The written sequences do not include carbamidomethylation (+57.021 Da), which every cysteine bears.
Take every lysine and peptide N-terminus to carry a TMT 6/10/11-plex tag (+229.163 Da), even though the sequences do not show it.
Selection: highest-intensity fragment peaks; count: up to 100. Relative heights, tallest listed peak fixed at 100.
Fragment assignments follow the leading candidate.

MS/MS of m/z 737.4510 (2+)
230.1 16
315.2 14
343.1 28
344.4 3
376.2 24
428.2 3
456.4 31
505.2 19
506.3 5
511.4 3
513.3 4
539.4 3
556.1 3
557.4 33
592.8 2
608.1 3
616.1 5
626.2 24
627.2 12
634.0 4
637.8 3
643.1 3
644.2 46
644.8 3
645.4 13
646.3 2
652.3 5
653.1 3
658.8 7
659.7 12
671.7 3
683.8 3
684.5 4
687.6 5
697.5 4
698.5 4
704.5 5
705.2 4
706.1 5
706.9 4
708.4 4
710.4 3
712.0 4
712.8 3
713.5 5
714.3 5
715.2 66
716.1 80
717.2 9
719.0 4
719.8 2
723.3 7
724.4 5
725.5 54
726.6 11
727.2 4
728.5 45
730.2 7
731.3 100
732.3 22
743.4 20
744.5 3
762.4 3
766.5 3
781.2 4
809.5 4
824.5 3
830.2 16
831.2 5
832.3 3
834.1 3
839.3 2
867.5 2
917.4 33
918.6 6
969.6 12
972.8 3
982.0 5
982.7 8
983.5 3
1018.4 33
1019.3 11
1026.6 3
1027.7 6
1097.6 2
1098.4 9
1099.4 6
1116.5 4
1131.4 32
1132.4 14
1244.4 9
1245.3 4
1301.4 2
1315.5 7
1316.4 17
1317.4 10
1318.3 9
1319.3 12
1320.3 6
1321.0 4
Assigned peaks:
376.2: y1 +K
505.2: y2 +E
731.3: y4 +PE
830.2: y5 +V
917.4: y6 +S
1018.4: y7 +T
1131.4: y8 +L
343.1: b1 +L
456.4: b2 +L
557.4: b3 +T
644.2: b4 +S
743.4: b5 +V
969.6: b7 +PE
1098.4: b8 +E
315.2: a1
428.2: a2
728.5: prec-H2O++
506.3: y2 iso1
732.3: y4 iso1
744.5: b5 iso1
831.2: y5 iso1
918.6: y6 iso1
1019.3: y7 iso1
1099.4: b8 iso1
1132.4: y8 iso1
Best match: LLTSVPEEK (secure)
Molecular formula: C61[13C]8H118N12[15N]2O20 | Precursor error: +1.3 ppm | Intensity explained: 49% | Bond coverage: 7 of 8 | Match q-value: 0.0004 | Protein: Proenkephalin-B (Pdyn, O35417) | Organism: Mus musculus

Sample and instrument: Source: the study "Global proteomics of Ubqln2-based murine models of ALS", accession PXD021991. The study's record names Homo sapiens and Mus musculus. Sample details: material: hippocampus; tmt channels: Ubqln2 knockout and wild type littermates mixed; method: TMT10-plex SPS-MS3, Orbitrap Fusion; fraction: 10. The protein sample was treated with trypsin for digestion. For these spectra the fragmentation method was CID. Fragment m/z values are accurate only to about 0.5.